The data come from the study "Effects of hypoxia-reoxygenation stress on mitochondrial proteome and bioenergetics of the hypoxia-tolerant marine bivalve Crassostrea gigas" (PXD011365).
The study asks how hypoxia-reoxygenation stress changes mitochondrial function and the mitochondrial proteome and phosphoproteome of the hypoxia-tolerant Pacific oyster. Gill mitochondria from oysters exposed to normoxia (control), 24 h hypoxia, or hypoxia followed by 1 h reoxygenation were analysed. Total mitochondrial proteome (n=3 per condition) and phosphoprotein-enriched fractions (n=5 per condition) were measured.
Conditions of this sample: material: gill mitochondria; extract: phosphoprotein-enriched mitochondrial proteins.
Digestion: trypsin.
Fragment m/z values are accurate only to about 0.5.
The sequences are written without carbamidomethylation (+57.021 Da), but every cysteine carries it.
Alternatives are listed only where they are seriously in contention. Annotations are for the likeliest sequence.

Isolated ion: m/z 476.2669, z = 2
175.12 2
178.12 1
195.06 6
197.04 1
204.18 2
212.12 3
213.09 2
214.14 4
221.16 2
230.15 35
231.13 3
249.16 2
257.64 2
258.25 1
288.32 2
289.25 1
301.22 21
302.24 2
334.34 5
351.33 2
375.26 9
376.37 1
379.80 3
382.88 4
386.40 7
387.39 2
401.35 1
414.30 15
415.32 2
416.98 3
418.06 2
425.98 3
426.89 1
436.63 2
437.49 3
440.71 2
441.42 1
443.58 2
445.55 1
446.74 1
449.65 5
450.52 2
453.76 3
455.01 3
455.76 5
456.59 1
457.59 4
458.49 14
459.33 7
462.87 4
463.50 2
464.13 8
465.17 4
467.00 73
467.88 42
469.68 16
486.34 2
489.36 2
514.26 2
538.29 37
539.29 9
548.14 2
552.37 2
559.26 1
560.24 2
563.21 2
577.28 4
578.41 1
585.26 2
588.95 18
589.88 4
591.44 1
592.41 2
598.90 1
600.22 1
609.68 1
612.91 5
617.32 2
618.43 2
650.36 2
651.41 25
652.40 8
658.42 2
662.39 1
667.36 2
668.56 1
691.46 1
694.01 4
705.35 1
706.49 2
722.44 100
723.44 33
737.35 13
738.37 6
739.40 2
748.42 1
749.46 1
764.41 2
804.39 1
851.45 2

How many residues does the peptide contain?
Length: 8 residues.

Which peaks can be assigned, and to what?
175.12 is y1+ +R; 375.26 is y3+ +SL; 538.29 is y4+ +Y; 651.41 is y5+ +I; 722.44 is y6+ +A; 230.15 is b2+ +TQ; 301.22 is b3+ +A; 414.30 is b4+ +I; 577.28 is b5+ +Y; 212.12 is b2-H2O+; 467.00 is p-H2O++; 376.37 is y3+ iso1; 415.32 is b4+ iso1; 539.29 is y4+ iso1; 578.41 is b5+ iso1; 652.40 is y5+ iso1; 723.44 is y6+ iso1

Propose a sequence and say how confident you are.
TQAIYSLR (99%)

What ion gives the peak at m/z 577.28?
What appears at m/z 577.28 is b5+, namely the first 5 residues (TQAIY), charge 1+.

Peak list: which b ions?
b2, b3, b4 and b5.